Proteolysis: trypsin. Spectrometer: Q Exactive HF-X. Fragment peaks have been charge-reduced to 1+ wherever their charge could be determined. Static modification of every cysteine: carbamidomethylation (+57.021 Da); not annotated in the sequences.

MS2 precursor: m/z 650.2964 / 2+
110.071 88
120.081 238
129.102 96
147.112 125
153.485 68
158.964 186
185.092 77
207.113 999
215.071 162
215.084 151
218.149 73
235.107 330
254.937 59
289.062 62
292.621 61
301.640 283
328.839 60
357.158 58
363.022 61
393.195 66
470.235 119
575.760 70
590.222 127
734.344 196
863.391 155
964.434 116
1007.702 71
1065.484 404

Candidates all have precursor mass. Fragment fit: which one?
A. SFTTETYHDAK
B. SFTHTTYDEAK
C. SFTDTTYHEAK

A

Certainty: 0.99
Labelled peaks: 110.071 imm(H), 120.081 imm(F), 129.102 y1-18, 147.112 y1, 207.113 a2, 218.149 y2, 235.107 b2, 470.235 y4, 734.344 y6, 863.391 y7, 964.434 y8, 1065.484 y9